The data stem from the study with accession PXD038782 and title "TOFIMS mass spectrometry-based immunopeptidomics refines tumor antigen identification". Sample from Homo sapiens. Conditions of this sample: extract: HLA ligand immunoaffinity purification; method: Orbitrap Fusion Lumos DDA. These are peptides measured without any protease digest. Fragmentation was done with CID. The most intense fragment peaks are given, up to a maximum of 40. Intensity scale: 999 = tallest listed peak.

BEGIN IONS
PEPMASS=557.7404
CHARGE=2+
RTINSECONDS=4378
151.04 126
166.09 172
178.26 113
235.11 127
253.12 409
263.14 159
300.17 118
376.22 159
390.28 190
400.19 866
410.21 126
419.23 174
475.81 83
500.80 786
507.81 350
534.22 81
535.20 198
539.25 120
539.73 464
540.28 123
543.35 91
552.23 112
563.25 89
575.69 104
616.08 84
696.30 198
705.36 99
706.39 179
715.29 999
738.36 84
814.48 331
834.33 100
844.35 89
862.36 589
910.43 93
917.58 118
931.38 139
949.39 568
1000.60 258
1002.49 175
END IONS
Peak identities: 166.09 is y1, 253.12 is y2, 400.19 is y3, 563.25 is y4, 263.14 is b2, 552.23 is b5, 715.29 is b6, 862.36 is b7, 949.39 is b8, 235.11 is y2-H2O, 834.33 is y7-H2O, 534.22 is b5-H2O, 844.35 is b7-H2O, 931.38 is b8-H2O
Top candidate: VYSSDYFSF - 99%
Error: +0.7 ppm | Backbone bonds with an ion: 5 of 8 | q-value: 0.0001 | Source protein: Ubiquitin carboxyl-terminal hydrolase 24 (USP24, Q9UPU5) | Location: 2133-2141 | Protein's organism: Homo sapiens | Precursor neutral mass: 1113.466 Da